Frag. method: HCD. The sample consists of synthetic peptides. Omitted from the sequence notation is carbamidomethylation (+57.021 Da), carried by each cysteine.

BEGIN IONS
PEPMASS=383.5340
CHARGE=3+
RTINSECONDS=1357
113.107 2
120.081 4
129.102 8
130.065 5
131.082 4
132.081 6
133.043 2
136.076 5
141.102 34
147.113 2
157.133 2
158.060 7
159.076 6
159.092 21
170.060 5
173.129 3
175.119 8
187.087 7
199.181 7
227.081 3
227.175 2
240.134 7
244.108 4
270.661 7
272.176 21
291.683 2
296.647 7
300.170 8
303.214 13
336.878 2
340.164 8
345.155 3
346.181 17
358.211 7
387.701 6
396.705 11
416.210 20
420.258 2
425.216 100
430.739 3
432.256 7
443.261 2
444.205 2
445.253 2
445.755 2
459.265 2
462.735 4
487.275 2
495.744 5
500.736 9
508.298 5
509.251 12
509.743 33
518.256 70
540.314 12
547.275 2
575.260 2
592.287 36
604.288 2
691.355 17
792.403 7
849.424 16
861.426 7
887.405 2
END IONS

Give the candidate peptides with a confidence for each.
IWGTVCEKR
Certainty: confident

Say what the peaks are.
175.119 = y1 +R | 303.214 = y2 +K | 432.256 = y3 +E | 592.287 = y4 +C | 296.647 = y4++ | 691.355 = y5 +V | 346.181 = y5++ | 792.403 = y6 +T | 396.705 = y6++ | 849.424 = y7 +G | 425.216 = y7++ | 518.256 = y8++ +W | 300.170 = b2 +IW | 575.260 = y4-NH3 | 387.701 = y6-H2O++ | 416.210 = y7-H2O++ | 509.251 = y8-H2O++ | 509.743 = y8-NH3++ | 272.176 = a2 | 131.082 = internal GT-CO | 159.076 = internal GT | 244.108 = internal WG | 345.155 = internal WGT | 133.043 = imm. C(cam) | 159.092 = imm. W

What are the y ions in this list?
y1, y2, y3, y4, y5, y6, y7 and y8.